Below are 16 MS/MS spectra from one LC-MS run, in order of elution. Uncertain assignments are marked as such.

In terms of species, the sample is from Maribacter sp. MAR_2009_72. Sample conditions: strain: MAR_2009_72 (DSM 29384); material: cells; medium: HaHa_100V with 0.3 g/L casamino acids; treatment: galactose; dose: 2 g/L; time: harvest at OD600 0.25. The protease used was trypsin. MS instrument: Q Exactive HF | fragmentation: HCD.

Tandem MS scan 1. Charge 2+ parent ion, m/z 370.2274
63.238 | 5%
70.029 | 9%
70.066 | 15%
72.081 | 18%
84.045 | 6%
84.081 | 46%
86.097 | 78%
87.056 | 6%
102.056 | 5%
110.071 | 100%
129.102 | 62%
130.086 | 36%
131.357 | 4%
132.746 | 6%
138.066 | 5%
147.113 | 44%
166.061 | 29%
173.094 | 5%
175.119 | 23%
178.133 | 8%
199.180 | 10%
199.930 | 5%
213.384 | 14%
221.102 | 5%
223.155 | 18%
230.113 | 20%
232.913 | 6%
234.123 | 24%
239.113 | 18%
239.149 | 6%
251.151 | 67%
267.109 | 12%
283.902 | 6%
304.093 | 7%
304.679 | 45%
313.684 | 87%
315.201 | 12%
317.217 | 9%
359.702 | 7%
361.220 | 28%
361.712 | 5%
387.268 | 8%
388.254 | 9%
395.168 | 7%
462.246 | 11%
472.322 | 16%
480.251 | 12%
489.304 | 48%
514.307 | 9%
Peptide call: LHTAGIK
Probability correct: 95%
PTMs: none
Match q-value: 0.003
Residues whose order the peaks leave open: none
Peak annotations: 84.081 (Imm-K-NH3), 86.097 (Imm-L/I), 110.071 (Imm-H), 129.102 (y1-H2O), 130.086 (y1-NH3), 147.113 (y1), 221.102 (int HT-H2O), 223.155 (a2), 230.113 (int TAG), 239.113 (int HT), 251.151 (b2), 304.679 (y6-H2O 2+), 313.684 (y6 2+), 317.217 (y3), 361.220 (p-H2O 2+), 361.712 (p-NH3 2+), 388.254 (y4), 462.246 (b5-H2O), 480.251 (b5), 489.304 (y5)

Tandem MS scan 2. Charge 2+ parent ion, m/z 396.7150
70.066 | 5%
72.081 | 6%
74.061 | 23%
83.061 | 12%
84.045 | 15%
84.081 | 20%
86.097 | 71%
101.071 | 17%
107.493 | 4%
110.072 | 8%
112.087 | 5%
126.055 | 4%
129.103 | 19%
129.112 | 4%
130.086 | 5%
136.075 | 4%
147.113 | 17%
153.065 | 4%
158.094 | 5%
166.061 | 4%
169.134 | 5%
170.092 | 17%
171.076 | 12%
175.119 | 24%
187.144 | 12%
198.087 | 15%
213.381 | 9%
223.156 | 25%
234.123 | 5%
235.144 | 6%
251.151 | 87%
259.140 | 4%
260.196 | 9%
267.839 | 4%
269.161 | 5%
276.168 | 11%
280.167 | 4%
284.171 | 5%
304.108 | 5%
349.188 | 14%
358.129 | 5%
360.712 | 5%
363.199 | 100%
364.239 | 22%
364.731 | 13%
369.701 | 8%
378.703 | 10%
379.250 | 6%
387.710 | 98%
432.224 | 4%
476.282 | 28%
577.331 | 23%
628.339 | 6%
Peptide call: QSTISTR
Probability correct: 90%
PTMs: none
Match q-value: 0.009
Residues whose order the peaks leave open: Q1-S2
Peak annotations: 74.061 (Imm-T), 84.045 (Imm-Q-NH3), 86.097 (Imm-L/I), 101.071 (a1), 112.087 (Imm-R-NH3), 158.094 (y1-NH3), 175.119 (y1), 198.087 (b2-H2O), 259.140 (y2-NH3), 276.168 (y2), 280.167 (y5-H2O 2+), 363.199 (y3), 387.710 (p-H2O 2+), 476.282 (y4), 577.331 (y5)

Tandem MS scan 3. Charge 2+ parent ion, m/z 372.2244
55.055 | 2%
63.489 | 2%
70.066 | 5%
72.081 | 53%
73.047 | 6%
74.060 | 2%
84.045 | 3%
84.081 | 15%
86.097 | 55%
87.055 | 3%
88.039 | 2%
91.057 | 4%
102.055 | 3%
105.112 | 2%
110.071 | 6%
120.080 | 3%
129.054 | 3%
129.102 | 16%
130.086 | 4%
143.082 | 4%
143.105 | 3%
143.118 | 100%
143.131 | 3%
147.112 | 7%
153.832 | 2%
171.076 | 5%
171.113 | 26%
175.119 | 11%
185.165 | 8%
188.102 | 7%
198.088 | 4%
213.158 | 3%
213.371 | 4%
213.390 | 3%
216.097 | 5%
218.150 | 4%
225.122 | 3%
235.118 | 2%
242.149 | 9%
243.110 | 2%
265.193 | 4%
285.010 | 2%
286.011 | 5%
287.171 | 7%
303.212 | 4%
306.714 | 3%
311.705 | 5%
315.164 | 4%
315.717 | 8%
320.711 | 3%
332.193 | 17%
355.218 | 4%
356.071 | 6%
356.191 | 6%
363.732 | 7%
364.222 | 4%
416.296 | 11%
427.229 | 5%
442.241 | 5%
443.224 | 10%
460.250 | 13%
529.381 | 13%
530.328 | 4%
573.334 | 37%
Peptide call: AVIQNAK
Probability correct: 80%
Peak annotations: 72.081 (Imm-V), 84.045 (Imm-Q-NH3), 84.081 (Imm-K-NH3), 86.097 (Imm-L/I), 87.055 (Imm-N), 129.102 (y1-H2O), 130.086 (y1-NH3), 143.118 (a2), 147.112 (y1), 171.113 (b2), 185.165 (int VI-CO), 213.158 (int VI), 218.150 (y2), 242.149 (int IQ), 243.110 (int QN), 287.171 (y5 2+), 315.164 (y3-NH3), 332.193 (y3), 356.191 (int IQN), 427.229 (int IQNA), 442.241 (y4-H2O), 443.224 (y4-NH3), 460.250 (y4), 573.334 (y5)

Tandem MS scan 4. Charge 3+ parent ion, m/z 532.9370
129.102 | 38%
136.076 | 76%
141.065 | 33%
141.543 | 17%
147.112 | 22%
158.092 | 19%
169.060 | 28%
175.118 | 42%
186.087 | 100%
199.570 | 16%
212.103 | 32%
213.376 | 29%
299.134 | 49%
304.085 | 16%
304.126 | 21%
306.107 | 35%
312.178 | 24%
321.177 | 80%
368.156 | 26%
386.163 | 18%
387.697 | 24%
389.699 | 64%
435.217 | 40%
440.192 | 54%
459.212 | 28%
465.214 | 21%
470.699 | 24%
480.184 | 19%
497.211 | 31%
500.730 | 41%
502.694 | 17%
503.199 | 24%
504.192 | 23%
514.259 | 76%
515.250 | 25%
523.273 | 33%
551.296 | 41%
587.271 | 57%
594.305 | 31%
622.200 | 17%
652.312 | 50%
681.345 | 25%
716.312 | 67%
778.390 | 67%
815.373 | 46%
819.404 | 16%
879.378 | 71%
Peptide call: GHKDIPGNPSTATSSK
Probability correct: 90%
PTMs: none
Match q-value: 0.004
Residues whose order the peaks leave open: G1-I5, P6-N8, T11-T13
Peak annotations: 129.102 (y1-H2O), 147.112 (y1), 299.134 (int NPS), 321.177 (y3), 389.699 (y8 2+), 515.250 (y11-NH3 2+), 551.296 (b5), 594.305 (y6), 681.345 (y7), 778.390 (y8), 819.404 (b8)

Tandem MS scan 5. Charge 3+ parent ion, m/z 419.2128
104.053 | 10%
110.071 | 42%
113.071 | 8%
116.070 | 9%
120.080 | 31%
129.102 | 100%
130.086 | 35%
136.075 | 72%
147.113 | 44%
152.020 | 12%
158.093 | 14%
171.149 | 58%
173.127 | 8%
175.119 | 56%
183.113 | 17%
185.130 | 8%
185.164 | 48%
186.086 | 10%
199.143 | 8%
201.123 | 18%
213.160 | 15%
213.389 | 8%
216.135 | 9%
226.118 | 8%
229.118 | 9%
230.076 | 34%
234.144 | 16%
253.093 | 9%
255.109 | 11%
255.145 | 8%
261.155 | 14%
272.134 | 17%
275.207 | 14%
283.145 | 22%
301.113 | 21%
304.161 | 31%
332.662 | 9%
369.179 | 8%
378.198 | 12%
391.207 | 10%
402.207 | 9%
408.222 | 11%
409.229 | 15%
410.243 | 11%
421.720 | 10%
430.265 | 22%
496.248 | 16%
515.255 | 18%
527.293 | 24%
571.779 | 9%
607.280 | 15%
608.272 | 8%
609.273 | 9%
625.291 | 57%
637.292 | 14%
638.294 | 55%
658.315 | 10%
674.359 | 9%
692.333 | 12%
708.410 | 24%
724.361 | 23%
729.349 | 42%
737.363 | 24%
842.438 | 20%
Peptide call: DLQDHKEDKK
Probability correct: 55%
Peak annotations: 110.071 (Imm-H), 129.102 (y1-H2O), 130.086 (y1-NH3), 147.113 (y1), 201.123 (a2), 229.118 (b2), 275.207 (y2), 369.179 (b6 2+), 609.273 (b5), 737.363 (b6)

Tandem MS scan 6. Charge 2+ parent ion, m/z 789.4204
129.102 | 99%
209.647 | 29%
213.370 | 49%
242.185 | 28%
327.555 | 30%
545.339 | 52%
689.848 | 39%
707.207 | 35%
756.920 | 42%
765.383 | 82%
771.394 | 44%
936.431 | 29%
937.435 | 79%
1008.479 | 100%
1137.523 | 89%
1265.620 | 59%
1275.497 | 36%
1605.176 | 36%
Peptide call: KALKEAGDYEGLQR
Probability correct: 90%
PTMs: none
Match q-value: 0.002
Residues whose order the peaks leave open: K1-A2, G7-D8, Y9-R14
Peak annotations: 242.185 (int LK), 689.848 (y12 2+), 765.383 (y6), 937.435 (y8), 1008.479 (y9), 1137.523 (y10), 1265.620 (y11)

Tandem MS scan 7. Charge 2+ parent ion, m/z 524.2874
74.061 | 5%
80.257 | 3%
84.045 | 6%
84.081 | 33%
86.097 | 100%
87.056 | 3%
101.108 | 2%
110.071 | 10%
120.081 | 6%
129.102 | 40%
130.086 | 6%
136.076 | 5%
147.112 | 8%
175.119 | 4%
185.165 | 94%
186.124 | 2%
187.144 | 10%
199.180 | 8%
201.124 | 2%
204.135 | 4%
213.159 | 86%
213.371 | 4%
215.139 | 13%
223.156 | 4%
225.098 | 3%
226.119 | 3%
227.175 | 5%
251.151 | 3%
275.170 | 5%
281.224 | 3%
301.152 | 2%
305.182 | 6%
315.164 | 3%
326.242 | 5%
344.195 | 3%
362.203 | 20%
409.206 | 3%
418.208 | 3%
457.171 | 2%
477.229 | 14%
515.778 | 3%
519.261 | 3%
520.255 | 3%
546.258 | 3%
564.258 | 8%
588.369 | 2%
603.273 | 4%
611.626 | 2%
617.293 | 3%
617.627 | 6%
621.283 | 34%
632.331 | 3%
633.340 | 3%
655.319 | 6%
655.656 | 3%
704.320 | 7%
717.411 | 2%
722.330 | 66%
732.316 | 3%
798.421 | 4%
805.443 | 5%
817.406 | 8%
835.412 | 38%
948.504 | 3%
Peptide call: VIISTSANDK
Probability correct: 55%
Peak annotations: 74.061 (Imm-T), 84.081 (Imm-K-NH3), 86.097 (Imm-L/I), 87.056 (Imm-N), 101.108 (Imm-K), 129.102 (y1-H2O), 130.086 (y1-NH3), 147.112 (y1), 185.165 (a2), 199.180 (int II-CO), 201.124 (int IS), 213.159 (b2), 227.175 (int II), 326.242 (b3), 409.206 (y8-H2O 2+), 418.208 (y8 2+), 515.778 (p-NH3 2+), 617.293 (y6-H2O), 704.320 (y7-H2O), 722.330 (y7), 817.406 (y8-H2O), 835.412 (y8), 948.504 (y9)

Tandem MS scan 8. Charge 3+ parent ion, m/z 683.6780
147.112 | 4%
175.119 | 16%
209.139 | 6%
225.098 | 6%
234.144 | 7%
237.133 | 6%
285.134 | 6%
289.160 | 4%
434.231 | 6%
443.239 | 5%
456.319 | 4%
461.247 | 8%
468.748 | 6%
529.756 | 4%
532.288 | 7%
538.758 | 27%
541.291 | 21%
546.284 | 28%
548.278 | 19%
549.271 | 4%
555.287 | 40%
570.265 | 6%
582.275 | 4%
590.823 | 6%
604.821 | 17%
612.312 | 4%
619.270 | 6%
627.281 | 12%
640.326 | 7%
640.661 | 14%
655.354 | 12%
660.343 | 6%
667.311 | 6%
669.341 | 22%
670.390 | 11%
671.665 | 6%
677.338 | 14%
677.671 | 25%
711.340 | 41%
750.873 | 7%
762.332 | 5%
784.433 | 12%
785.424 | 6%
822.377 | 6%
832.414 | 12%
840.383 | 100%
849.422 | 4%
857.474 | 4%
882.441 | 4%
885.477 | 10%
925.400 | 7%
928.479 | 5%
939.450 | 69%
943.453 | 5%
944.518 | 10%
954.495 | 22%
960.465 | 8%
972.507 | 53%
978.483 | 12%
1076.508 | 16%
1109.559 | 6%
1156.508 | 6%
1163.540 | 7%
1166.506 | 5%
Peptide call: unknown

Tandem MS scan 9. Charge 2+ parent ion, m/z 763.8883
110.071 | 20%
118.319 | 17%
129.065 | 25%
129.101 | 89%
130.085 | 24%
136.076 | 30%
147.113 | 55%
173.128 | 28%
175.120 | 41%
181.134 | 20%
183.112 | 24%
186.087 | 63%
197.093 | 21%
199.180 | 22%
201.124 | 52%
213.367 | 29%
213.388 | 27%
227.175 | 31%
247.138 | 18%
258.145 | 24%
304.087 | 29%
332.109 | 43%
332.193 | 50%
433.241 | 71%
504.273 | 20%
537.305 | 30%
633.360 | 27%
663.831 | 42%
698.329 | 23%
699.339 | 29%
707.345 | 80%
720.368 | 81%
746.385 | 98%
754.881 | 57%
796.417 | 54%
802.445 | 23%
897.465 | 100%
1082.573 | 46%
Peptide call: no peptide assigned

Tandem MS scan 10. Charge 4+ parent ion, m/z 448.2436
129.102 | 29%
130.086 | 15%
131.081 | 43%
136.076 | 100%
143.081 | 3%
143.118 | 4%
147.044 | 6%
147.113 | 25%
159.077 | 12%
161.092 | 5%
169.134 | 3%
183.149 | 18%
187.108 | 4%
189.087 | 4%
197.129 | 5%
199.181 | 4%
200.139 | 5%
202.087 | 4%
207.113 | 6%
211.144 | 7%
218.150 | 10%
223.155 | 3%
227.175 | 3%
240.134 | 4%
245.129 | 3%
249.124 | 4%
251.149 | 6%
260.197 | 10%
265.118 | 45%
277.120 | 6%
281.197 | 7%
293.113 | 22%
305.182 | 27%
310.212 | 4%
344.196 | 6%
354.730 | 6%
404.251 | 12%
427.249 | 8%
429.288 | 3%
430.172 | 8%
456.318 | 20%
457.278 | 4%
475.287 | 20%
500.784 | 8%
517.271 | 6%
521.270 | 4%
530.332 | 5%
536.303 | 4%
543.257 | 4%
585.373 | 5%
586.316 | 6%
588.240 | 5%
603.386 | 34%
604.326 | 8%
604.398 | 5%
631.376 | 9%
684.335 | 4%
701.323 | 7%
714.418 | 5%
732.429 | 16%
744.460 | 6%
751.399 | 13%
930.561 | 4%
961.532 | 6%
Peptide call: SAYEHIKPIFEAVSAK
Probability correct: 99%
PTMs: none
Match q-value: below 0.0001
Residues whose order the peaks leave open: S1-A2, Y3-H5, P8-I9
Peak annotations: 129.102 (y1-H2O), 130.086 (y1-NH3), 131.081 (a2), 136.076 (Imm-Y), 147.113 (y1), 159.077 (b2), 183.149 (int PI-CO), 187.108 (int VS), 200.139 (y2-H2O), 211.144 (int PI), 218.150 (y2), 223.155 (int HI-CO), 249.124 (int FE-CO), 251.149 (int HI), 265.118 (int YE-CO), 277.120 (int FE), 293.113 (int YE), 305.182 (y3), 404.251 (y4), 430.172 (int YEH), 457.278 (y5-H2O), 475.287 (y5), 543.257 (int YEHI), 586.316 (y6-H2O), 588.240 (b5), 604.326 (y6), 701.323 (b6), 751.399 (y7), 961.532 (y9)

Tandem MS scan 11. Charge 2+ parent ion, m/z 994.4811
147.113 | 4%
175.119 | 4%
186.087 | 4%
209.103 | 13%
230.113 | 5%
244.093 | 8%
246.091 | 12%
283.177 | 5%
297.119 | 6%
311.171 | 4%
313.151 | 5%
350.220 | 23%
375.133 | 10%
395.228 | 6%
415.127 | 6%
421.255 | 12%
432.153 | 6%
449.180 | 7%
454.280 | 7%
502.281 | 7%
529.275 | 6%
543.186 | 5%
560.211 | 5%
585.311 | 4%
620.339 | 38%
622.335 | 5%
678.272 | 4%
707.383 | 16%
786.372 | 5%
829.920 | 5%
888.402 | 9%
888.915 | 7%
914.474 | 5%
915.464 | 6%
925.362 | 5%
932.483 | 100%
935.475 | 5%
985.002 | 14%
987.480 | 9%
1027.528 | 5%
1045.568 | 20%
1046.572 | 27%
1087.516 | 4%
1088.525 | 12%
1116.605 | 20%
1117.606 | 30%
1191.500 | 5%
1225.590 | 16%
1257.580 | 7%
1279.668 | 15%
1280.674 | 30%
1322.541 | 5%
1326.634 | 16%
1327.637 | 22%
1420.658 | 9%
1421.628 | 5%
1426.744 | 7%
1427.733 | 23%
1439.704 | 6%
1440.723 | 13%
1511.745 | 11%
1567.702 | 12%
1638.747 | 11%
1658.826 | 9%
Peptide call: VIHAFYDDDDVLMHAVK
Probability correct: 90%
PTMs: none
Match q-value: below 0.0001
Residues whose order the peaks leave open: V1-I2, V11-L12, H14-V16
Peak annotations: 147.113 (y1), 350.220 (b3), 421.255 (b4), 454.280 (y4), 585.311 (y5), 888.402 (y15 2+), 1027.528 (y9), 1191.500 (b10), 1257.580 (y11), 1420.658 (y12), 1567.702 (y13), 1638.747 (y14)

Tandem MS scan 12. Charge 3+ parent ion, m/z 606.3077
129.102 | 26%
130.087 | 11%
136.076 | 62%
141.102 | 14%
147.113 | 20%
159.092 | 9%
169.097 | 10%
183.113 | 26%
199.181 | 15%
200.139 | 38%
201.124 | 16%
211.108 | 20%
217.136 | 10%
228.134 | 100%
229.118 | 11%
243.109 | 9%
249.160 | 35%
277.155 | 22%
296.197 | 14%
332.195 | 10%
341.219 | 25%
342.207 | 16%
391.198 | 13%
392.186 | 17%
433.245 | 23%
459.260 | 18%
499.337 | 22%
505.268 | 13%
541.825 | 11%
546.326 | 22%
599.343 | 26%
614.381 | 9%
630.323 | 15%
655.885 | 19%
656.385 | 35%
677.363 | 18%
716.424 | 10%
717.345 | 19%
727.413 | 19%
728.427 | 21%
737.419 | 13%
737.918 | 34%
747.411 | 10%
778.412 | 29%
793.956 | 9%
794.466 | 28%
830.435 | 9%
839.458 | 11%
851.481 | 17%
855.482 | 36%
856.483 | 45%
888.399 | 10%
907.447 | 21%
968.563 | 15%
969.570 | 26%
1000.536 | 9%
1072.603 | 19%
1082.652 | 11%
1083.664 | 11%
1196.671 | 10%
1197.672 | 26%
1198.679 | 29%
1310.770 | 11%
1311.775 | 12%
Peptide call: LIDHAIDEMTMITGQK as its M+1 isotope
Probability correct: 90%
PTMs: none
Residues whose order the peaks leave open: L1-D3, H4-D7, M9-T10, G14-Q15
Peak annotations: 129.102 (y1-H2O), 130.087 (y1-NH3), 147.113 (y1), 199.181 (a2), 332.195 (y3), 342.207 (b3), 433.245 (y4), 546.326 (y5), 677.363 (y6), 778.412 (b7), 907.447 (b8)
Probable co-eluting peptide: INLYIDLIQNNPVRK, 3+, precursor 605.02. Ions: 228.134 (b2), 341.219 (b3), 499.337 (y4), 855.482 (y7), 968.563 (y8), 1196.671 (y10)

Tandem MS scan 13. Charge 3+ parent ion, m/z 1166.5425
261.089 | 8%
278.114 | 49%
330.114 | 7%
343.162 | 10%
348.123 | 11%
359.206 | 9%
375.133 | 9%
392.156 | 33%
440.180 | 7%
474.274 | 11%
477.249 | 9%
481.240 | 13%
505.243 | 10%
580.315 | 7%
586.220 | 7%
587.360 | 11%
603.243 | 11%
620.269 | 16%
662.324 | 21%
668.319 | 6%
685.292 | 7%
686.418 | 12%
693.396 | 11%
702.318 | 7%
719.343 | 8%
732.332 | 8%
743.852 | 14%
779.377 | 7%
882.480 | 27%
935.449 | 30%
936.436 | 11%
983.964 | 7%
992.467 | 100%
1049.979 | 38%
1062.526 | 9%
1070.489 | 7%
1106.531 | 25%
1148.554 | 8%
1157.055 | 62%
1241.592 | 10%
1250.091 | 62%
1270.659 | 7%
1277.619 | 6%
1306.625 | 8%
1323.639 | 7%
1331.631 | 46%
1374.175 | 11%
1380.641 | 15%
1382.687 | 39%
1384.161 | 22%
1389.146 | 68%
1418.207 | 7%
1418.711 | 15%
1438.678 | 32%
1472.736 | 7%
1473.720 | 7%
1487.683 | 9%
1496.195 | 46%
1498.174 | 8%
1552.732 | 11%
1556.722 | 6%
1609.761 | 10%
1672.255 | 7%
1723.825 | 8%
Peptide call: LAEAM(ox)EAPISDVDGM(ox)VIGGHSDTGMVPLTSHATR
Probability correct: 60%
Peak annotations: 732.332 (b7), 882.480 (y8), 1270.659 (y12), 1472.736 (y14), 1609.761 (y15), 1723.825 (y17)

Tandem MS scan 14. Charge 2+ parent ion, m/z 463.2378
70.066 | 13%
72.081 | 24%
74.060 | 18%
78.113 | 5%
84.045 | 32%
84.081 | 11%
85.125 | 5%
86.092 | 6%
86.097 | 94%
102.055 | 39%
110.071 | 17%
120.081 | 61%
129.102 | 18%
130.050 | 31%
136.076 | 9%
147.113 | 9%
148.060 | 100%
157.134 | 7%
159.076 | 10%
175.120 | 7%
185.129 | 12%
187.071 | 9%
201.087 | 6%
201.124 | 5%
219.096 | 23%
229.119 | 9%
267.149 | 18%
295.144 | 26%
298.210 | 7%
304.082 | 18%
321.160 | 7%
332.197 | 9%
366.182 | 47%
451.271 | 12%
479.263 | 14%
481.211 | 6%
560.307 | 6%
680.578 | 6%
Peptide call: FFALLDAE
Probability correct: 80%
Peak annotations: 84.045 (Imm-E-H2O), 86.097 (Imm-L/I), 102.055 (Imm-E), 120.081 (Imm-F), 130.050 (y1-H2O), 148.060 (y1), 157.134 (int AL-CO), 159.076 (int DA-CO), 185.129 (int AL), 187.071 (int DA), 201.087 (y2-H2O), 201.124 (int LD-CO), 219.096 (y2), 229.119 (int LD), 267.149 (a2), 295.144 (b2), 298.210 (int ALL), 332.197 (int FAL), 366.182 (b3), 451.271 (a4), 479.263 (b4)

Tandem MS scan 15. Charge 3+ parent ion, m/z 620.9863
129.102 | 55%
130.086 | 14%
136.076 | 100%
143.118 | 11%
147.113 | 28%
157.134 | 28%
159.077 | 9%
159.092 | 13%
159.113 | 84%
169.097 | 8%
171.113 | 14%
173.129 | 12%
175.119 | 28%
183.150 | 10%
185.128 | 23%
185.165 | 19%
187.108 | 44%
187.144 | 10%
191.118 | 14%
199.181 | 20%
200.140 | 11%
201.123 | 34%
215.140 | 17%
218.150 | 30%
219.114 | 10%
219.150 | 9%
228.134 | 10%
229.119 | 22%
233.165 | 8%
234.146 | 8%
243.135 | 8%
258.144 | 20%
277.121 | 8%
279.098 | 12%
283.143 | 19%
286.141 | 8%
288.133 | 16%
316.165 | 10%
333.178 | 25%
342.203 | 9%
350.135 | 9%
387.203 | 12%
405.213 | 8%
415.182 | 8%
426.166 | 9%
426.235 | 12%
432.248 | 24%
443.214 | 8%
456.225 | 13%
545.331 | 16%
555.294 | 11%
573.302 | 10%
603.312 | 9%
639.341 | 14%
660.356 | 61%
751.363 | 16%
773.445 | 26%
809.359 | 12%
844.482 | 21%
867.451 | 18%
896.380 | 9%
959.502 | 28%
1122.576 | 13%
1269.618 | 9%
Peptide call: not identified

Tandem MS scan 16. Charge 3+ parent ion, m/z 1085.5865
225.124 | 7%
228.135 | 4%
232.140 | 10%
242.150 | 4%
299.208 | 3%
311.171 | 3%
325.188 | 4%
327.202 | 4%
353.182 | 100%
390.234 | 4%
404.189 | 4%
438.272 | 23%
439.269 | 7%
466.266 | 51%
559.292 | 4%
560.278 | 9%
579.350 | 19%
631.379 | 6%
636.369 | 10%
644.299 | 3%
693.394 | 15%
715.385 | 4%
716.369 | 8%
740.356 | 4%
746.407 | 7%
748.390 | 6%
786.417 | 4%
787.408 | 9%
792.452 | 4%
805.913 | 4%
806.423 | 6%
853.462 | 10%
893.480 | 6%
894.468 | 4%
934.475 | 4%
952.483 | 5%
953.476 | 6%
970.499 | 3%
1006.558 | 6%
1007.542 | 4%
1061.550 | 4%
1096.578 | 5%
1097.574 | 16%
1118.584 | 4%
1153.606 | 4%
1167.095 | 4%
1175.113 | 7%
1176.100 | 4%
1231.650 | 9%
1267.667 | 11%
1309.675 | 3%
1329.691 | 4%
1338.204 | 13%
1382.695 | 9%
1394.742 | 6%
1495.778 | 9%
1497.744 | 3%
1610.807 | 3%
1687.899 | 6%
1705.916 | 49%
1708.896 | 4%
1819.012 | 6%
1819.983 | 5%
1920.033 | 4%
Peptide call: unknown